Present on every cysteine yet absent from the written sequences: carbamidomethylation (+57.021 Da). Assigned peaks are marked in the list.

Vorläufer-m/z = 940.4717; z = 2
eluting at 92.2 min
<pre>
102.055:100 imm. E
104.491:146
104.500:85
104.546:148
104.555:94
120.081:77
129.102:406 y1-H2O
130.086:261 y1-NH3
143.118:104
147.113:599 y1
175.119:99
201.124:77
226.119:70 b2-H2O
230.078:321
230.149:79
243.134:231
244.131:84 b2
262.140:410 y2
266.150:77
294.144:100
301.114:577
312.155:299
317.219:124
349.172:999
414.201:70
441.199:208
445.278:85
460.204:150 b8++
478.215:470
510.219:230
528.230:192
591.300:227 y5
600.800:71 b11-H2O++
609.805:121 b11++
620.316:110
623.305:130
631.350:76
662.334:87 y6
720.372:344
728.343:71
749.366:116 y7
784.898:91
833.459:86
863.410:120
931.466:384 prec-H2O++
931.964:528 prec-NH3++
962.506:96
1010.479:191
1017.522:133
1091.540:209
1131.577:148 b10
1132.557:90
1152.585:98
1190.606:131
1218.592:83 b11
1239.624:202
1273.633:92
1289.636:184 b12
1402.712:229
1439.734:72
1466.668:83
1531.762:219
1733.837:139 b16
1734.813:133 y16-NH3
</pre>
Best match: KDLLSDCSVISASLEDK, 0.75; else KDLLSDCSVISALSEDK, 0.15
Measured neutral mass: 1878.929 Da
Looks chimeric with: NDALEM[Oxidation]VEETTWQGLK (2+, m/z 940.44): 230.08 b2; 301.11 b3; 317.22 y3; 414.20 b4; 445.28 y4; 1091.54 y9; 1190.61 y10

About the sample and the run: Species listed for the study: Homo sapiens and Mus musculus. Recorded for this sample: material: pancreatic islets. The sample was digested using trypsin. Instrument and fragmentation method: Q Exactive, HCD.